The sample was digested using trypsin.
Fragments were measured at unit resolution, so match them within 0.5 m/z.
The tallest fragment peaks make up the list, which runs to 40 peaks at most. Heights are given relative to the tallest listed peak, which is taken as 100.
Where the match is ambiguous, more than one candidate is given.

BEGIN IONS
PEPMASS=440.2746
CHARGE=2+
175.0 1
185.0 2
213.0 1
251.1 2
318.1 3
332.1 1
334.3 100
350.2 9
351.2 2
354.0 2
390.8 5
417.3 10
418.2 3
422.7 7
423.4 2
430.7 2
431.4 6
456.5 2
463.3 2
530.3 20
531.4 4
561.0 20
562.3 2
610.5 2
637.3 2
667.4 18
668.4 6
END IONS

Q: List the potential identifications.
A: VIHLVE(+14.02)R [probable]

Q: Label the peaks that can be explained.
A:
m/z 185.0: a2+
m/z 318.1: y2+
m/z 334.3: y5++
m/z 350.2: b3+
m/z 351.2: b3+ M+1
m/z 390.8: y6++
m/z 417.3: y3+
m/z 418.2: y3+ M+1
m/z 431.4: parent-H2O++
m/z 463.3: b4+
m/z 530.3: y4+
m/z 531.4: y4+ M+1
m/z 562.3: b5+
m/z 667.4: y5+
m/z 668.4: y5+ M+1